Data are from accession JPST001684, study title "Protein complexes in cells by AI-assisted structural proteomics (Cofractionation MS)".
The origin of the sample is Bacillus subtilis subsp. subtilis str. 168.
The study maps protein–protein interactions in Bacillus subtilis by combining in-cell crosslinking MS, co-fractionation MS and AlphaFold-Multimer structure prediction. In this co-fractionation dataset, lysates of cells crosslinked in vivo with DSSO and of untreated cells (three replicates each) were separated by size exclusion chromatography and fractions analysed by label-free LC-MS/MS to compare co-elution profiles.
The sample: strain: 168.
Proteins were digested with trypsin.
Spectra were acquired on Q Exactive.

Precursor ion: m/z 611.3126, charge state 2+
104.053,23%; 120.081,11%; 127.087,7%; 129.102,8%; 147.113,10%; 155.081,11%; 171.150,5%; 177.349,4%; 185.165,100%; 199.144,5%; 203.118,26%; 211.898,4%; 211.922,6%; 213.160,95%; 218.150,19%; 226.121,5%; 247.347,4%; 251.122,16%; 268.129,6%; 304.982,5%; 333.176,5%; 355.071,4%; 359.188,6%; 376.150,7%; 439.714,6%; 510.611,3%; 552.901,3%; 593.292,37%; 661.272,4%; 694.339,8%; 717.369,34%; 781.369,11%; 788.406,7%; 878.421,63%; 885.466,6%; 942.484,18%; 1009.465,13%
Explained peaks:
- Imm-M, 104.053
- y1-H2O, 129.102
- y1, 147.113
- a2, 185.165
- b2, 213.160
- y2, 218.150
- y3, 333.176
- internal-PYD, 376.150
- y8^2, 439.714
- y5, 593.292
- y6, 694.339
- y7, 781.369
- y8, 878.421
- y9, 1009.465
Candidates, best first:
* IVMPSTPYDAK 0.99
Molecular formula: C55H88N12O17S | Theoretical neutral mass: 1220.6111 Da | Intensity explained: 67% | Bond coverage: 8 of 10 | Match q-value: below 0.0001 | From protein: 2-oxoisovalerate dehydrogenase subunit beta (bfmBAB, P37941) | Organism: Bacillus subtilis | Measured neutral mass: 1220.611 Da